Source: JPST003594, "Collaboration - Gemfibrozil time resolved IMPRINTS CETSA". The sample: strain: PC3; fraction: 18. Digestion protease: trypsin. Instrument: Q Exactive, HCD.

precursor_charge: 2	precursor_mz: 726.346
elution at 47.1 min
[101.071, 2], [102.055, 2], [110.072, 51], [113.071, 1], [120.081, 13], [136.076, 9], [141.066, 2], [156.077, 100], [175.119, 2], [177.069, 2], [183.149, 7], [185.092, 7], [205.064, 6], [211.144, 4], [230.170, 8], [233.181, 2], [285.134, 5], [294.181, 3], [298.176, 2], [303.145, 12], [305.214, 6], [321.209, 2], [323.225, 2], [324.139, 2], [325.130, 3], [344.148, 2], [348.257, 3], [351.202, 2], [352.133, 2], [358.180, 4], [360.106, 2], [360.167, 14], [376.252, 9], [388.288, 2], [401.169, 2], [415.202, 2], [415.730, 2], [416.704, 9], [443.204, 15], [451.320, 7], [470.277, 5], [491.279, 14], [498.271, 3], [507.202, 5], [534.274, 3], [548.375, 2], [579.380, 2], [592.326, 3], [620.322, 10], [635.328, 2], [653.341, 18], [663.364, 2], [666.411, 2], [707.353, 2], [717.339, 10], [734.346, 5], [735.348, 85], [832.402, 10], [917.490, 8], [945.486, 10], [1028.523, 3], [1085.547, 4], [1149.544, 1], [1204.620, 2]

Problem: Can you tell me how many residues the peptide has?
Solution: Length: 10 residues.

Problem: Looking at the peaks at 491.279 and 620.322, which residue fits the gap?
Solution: Peak-to-peak difference 129.043; matches glutamate (E), residue mass 129.043.

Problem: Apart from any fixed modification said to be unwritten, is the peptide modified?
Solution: Yes, specifically a TMTpro tag on the N-terminus and oxidation on M7.

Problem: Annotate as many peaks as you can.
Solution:
y1	156.077
y2	303.145
y3	360.167
y4	507.202
y6	717.339
b1	376.252
b2	491.279
b3	620.322
b4	735.348
b5	832.402
b6	945.486
b8	1149.544
y2-H2O	285.134
y4-CH4SO	443.204
y6-CH4SO	653.341
b7-CH4SO	1028.523
b8-CH4SO	1085.547
a1	348.257
a3	592.326
a4	707.353
a6	917.490
int(M(ox)G-CO)	177.069
int(PI-CO)	183.149
int(M(ox)G)	205.064
int(PI)	211.144
int(M(ox)GF)	352.133
int(PIM(ox))	358.180
int(DED)	360.106
int(PIM(ox)G)	415.202
E immonium	102.055
H immonium	110.072
F immonium	120.081
intact tag	305.214

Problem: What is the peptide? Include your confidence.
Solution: (tmtpro)-ADEDPIM(ox)GFH
Match confidence: 99%

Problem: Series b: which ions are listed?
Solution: b1, b2, b3, b4, b5, b6 and b8.

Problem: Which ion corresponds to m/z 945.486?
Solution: The ion at m/z 945.486 is b6, corresponding to the first 6 residues (ADEDPI), charge 1+.

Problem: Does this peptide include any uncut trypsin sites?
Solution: No missed cleavages.